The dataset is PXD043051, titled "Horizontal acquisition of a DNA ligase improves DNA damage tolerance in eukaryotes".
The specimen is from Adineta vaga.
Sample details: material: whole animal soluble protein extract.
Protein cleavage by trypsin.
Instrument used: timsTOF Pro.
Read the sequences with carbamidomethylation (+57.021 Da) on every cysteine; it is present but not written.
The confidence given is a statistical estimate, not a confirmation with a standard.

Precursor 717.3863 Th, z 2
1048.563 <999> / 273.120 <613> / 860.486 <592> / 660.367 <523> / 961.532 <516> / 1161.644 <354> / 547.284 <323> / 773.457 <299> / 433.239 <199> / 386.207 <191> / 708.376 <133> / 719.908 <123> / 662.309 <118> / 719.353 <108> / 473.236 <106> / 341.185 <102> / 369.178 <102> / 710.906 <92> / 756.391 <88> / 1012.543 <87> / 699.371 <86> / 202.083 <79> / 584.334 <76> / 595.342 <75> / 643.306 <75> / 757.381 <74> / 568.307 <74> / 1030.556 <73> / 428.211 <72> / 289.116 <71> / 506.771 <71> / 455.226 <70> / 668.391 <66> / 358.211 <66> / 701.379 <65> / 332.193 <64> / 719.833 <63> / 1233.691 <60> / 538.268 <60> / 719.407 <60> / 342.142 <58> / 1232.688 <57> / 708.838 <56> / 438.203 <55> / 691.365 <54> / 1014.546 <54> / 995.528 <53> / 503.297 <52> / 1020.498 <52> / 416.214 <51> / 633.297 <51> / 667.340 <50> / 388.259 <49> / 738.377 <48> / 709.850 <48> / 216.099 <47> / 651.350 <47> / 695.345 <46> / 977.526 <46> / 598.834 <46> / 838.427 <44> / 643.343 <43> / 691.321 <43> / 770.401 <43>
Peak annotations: y3 (332.193); y4 (433.239); y5 (547.284); y6 (660.367); y7 (773.457); y8 (860.486); y9 (961.532); y10 (1048.563); y11 (1161.644); y12 (1232.688); b2 (202.083); b3 (273.120); b4 (386.207); b5 (473.236); y4-NH3 (416.214); y6-NH3 (643.343); y10-H2O (1030.556); b4-NH3 (369.178); b5-H2O (455.226); b7-H2O (643.306); b8-H2O (756.391); b8-NH3 (757.381); a4 (358.211); prec-H2O^2 (708.376); internal-NT (216.099); y12 M+1 (1233.691)
Top candidate: SNALSTSIINTANK (secure, 99%)
Elemental formula: C59H104N18O23; Monoisotopic mass: 1432.7522 Da; Error: +4.1 ppm; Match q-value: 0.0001; Order taken from the database: S1-N2, A12-K14